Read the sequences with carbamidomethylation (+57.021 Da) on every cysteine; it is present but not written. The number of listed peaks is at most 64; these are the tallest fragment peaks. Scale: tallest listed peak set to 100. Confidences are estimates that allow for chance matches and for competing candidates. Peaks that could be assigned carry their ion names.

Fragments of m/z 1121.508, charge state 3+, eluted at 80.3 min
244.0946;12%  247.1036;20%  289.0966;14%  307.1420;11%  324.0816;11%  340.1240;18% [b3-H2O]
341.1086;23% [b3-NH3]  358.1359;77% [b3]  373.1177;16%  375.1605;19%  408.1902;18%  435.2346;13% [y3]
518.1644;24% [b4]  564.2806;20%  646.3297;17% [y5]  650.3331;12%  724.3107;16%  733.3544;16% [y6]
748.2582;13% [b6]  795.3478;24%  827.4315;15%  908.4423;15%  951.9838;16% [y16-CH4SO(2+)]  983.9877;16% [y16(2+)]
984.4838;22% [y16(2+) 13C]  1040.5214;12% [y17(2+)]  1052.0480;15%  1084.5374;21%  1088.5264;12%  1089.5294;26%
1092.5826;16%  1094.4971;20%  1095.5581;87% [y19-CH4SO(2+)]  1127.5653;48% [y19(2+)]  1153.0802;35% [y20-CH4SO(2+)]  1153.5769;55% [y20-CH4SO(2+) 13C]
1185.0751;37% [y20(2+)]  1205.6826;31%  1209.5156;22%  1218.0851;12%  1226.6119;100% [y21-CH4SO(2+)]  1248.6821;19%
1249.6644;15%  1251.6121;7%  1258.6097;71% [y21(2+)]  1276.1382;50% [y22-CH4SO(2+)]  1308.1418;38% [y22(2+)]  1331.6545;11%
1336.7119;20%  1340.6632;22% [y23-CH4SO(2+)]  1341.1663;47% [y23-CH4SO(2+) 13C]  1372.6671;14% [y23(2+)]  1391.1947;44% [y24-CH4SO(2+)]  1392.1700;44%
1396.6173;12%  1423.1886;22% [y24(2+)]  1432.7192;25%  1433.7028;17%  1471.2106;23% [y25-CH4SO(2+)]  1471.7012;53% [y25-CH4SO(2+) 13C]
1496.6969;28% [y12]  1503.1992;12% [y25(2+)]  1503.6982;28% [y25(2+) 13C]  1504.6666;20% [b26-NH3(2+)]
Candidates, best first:
1) NDQCTEVFDSSLSNLRPCFLM[+15.9949]VSPNPYR | fairly confident
Modifications: oxidation on M21 | Formula: C143H220N40O48S3 | Monoisotopic mass: 3361.5166 Da | Matched intensity: 66% | Source protein: VWFD domain-containing protein (DPMN_105036, A0A9D4H8U5) | Residues: 1541-1568

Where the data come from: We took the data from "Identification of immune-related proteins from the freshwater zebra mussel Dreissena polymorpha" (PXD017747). The sample is from Dreissena polymorpha. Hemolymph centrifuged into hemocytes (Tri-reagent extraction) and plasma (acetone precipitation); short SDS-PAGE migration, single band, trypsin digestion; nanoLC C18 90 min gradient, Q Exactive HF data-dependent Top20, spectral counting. Peptides were generated by digestion with trypsin. The experiment used Q Exactive HF as its mass spectrometer.